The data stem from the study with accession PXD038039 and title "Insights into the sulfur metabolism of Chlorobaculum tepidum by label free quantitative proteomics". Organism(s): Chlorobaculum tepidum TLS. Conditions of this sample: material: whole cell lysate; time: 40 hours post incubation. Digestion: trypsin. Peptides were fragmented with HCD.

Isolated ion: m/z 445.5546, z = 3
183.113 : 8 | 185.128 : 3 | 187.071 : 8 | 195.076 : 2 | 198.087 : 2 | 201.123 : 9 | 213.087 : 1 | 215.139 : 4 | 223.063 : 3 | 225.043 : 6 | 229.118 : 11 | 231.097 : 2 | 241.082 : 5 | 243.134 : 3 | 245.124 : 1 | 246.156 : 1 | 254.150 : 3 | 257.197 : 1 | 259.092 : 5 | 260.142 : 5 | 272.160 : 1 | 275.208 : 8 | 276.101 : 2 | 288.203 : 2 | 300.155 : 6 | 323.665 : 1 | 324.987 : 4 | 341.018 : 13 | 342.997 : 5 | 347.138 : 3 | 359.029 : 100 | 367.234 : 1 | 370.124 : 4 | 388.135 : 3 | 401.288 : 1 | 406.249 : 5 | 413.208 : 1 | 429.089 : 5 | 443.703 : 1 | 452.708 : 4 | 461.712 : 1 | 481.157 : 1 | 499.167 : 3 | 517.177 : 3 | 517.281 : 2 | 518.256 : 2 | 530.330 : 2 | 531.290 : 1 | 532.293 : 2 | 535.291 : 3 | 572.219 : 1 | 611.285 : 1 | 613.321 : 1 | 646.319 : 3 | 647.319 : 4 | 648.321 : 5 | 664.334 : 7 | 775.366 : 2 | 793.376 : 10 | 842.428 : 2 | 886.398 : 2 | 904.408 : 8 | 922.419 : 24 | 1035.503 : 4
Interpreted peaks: 201.123: a2, 229.118: b2, 257.197: y2-H2O, 272.160: a3, 275.208: y2, 300.155: b3, 323.665: y5-H2O++, 370.124: internal EEE-H2O, 388.135: internal EEE, 406.249: y3, 452.708: y7-H2O++, 461.712: y7++, 517.177: internal EEEE, 517.281: y4-H2O, 518.256: y8++, 535.291: y4, 611.285: y10++, 646.319: y5-H2O, 664.334: y5, 775.366: y6-H2O, 793.376: y6, 904.408: y7-H2O, 922.419: y7, 1035.503: y8
Putative peptide: LDAIEEEEMKK (99%)
Formula: C56H95N13O22S
Intensity explained: 36%
Backbone bonds with an ion: 9 of 10
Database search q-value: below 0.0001
Source protein: Small ribosomal subunit protein uS3 (rpsC, Q8KAH8)
Position in protein: 214-224
Protein's organism: Chlorobaculum tepidum